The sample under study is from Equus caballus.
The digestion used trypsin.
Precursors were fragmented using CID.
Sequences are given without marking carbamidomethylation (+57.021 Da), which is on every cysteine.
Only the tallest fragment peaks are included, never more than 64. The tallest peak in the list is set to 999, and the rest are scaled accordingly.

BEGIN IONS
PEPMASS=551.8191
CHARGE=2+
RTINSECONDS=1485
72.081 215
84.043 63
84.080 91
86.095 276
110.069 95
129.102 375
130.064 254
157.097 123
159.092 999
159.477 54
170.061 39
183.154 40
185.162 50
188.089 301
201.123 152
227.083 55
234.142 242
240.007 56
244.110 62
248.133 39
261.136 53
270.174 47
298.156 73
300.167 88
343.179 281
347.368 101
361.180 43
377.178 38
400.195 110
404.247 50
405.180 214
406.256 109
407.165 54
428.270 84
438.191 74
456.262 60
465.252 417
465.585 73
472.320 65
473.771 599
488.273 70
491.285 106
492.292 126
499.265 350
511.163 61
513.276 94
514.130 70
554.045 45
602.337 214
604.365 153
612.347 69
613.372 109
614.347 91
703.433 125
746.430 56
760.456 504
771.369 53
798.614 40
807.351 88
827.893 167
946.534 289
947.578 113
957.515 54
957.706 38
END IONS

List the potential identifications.
1. GVWGVLSGLSK, very strong

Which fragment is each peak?
234.142: y(2)
404.247: y(4)
491.285: y(5)
604.365: y(6)
703.433: y(7)
760.456: y(8)
946.534: y(9)
473.771: y(9) 2+
157.097: b(2)
343.179: b(3)
400.195: b(4)
499.265: b(5)
612.347: b(6)
465.252: y(9)-NH3 2+
129.102: a(2)
201.123: internal-LS
456.262: internal-WGVL
72.081: imm V
84.080: imm K-NH3
86.095: imm L/I
159.092: imm W

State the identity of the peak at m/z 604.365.
The peak at m/z 604.365 is assigned to y(6), which represents the last 6 residues (LSGLSK), charge 1+.

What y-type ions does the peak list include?
y2, y4, y5, y6, y7, y8 and y9.